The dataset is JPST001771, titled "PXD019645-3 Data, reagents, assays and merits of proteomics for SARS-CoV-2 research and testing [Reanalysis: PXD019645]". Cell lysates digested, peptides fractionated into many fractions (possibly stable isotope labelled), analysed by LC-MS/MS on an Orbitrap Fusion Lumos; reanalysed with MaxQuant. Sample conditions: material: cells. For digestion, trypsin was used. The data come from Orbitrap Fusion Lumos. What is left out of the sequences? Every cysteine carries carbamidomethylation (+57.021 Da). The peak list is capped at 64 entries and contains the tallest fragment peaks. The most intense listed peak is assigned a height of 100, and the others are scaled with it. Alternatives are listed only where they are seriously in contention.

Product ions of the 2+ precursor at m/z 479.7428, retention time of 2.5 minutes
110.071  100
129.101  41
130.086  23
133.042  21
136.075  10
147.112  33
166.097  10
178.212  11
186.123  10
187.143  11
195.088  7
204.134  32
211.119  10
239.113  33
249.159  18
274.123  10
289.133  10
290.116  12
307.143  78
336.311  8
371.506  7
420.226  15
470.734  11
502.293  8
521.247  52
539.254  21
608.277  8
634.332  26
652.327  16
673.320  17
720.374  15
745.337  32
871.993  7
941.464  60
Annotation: 147.112 y1; 307.143 y2; 420.226 y3; 720.374 y6; 239.113 b2; 539.254 b5; 129.101 y1-18; 130.086 y1-17; 289.133 y2-18; 290.116 y2-17; 521.247 b5-18; 634.332 b6-18; 211.119 a2; 470.734 precursor-18^2; 274.123 internal-IC; 110.071 Imm-H; 133.042 Imm-C(cam)
Assignment: HTNSVICK (95%)
Formula: C39H67N13O13S
Calculated mass: 957.4702 Da
Error: +0.9 ppm
Bond coverage: 4 of 7
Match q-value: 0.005
Precursor neutral mass: 957.471 Da
Residues the ladder does not order: H1-T2, N3-V5